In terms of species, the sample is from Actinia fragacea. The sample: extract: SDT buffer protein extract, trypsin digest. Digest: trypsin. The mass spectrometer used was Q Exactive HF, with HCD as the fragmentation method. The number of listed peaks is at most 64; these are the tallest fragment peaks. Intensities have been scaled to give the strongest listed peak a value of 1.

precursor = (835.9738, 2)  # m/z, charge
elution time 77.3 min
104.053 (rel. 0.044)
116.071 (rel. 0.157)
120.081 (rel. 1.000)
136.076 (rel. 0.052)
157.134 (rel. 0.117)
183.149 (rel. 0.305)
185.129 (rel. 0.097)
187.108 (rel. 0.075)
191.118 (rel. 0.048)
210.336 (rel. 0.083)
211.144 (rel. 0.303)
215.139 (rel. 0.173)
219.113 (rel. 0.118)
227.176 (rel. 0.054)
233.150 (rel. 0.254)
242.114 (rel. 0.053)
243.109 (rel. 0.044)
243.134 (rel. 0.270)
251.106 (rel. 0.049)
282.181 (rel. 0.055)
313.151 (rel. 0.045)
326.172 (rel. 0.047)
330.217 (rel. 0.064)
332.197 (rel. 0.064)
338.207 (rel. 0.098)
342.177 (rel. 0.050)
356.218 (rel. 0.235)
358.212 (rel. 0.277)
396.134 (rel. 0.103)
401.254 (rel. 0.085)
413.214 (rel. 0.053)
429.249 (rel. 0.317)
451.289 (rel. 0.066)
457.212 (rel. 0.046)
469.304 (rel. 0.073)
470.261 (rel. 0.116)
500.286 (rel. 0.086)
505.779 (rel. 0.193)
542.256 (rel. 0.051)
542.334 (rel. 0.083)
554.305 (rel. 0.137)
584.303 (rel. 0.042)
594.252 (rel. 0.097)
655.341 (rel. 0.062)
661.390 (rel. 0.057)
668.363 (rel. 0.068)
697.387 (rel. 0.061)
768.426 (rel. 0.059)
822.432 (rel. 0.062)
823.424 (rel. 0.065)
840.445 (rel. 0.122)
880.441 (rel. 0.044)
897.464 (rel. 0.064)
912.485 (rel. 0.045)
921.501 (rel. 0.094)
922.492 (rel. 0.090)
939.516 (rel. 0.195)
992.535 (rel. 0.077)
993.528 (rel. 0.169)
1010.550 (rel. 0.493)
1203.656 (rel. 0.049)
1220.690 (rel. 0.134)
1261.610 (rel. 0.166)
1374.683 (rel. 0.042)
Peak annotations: 233.150 (y2 +IT); 661.390 (y6); 243.134 (b2 +EI); 356.218 (b3 +L); 469.304 (b4 +L); 840.445 (b7 +ENQ); 939.516 (b8 +V); 1010.550 (b9 +A); 1220.690 (b11 +PI); 338.207 (b3-H2O); 451.289 (b4-H2O); 822.432 (b7-H2O); 823.424 (b7-NH3); 921.501 (b8-H2O); 922.492 (b8-NH3); 992.535 (b9-H2O); 993.528 (b9-NH3); 1203.656 (b11-NH3); 215.139 (a2); 157.134 (internal AI-CO); 183.149 (internal PI-CO); 185.129 (internal AI); 191.118 (internal FA-CO); 211.144 (internal PI); 219.113 (internal FA); 227.176 (internal IL); 243.109 (internal NQ); 282.181 (internal API); 332.197 (internal IFA); 342.177 (internal NQV); 358.212 (internal PIF); 413.214 (internal NQVA); 429.249 (internal APIF); 470.261 (internal LLEN); 542.334 (internal PIFAI); 120.081 (Imm-F)
Suggested sequence: EILLENQVAPIFAIT
Estimated confidence: 0.99
Theoretical neutral mass: 1669.9291 Da
Intensity explained: 73%
Bonds covered: 8 of 14
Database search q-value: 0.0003
Observed mass: 1669.933 Da
Cleavage: one end was not made by the enzyme
Residues whose order the peaks leave open: E1-I2, E5-Q7, P10-I11, F12-A13, I14-T15